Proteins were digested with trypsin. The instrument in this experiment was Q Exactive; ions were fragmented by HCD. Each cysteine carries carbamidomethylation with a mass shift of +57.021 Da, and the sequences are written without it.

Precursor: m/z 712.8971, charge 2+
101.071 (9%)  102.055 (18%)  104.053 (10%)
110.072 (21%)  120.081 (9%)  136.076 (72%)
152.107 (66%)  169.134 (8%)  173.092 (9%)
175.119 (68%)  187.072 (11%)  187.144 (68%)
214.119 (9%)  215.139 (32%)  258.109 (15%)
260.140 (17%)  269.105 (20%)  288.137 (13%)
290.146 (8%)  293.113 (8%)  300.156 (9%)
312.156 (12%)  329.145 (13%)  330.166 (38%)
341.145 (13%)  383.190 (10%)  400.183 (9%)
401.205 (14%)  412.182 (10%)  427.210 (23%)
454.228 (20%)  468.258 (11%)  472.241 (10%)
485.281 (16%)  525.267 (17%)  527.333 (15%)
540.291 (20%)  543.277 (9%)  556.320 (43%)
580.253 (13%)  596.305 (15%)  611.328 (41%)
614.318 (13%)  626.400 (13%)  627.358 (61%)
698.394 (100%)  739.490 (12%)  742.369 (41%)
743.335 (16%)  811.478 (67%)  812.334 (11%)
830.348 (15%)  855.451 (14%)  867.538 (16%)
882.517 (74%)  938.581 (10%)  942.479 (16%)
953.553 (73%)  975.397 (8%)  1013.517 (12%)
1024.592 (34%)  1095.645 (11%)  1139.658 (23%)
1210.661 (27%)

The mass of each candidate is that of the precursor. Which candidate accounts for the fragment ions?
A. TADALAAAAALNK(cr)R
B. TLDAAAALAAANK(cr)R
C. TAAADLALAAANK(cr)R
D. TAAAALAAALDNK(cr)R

Answer: B
Matches (b and y ions) = 9 for A, 16 for B, 10 for C and 3 for D.

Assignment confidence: high
Assignments:
y(1)	175.119
internal DA	187.072
a(2)	187.144
internal AAA	214.119
b(2)	215.139
internal DAA	258.109
internal LDA	300.156
b(3)-H2O	312.156
internal DAAA	329.145
b(3)	330.166
b(4)-H2O	383.190
b(4)	401.205
b(5)-H2O	454.228
y(3)-NH3	468.258
b(5)	472.241
y(3)	485.281
b(6)-H2O	525.267
b(6)	543.277
y(4)	556.320
b(7)-H2O	596.305
b(7)	614.318
y(5)	627.358
y(6)	698.394
y(7)	811.478
y(8)	882.517
y(9)	953.553
y(10)	1024.592
y(12)	1210.661